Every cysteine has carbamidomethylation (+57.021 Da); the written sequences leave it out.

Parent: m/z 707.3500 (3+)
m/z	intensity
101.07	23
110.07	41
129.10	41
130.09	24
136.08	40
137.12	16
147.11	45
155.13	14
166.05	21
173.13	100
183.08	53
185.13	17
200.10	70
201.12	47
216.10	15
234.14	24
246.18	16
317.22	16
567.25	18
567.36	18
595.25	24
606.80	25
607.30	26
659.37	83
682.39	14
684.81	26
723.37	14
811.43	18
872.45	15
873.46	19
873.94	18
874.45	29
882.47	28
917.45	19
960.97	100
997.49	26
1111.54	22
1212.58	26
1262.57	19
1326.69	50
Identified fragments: 147.11 is y1 +K; 234.14 is y2 +S; 659.37 is y7; 1326.69 is y14; 873.94 is y18 2+; 917.45 is y19 2+ +S; 960.97 is y20 2+ +S; 200.10 is b2 +AQ; 129.10 is y1-H2O; 130.09 is y1-NH3; 201.12 is y4-NH3 2+; 723.37 is y15-H2O 2+; 183.08 is b2-NH3; 185.13 is int. AL; 216.10 is int. QS; 101.07 is imm(Q); 110.07 is imm(H); 874.45 is y18 2+ isotope
Best hit: AQSSGPEHPGPESSLPSGALSK - high
Modifications: none
Monoisotopic mass: 2119.0182 Da
Error: +4.7 ppm
Organism: Homo sapiens
Neutral mass: 2119.028 Da

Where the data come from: Organism: Homo sapiens. Conditions of this sample: strain: HEK293; material: cells; extract: total proteome; method: SILAC labelling; fraction: 03. The peptides result from digestion with trypsin. Fragmented by HCD.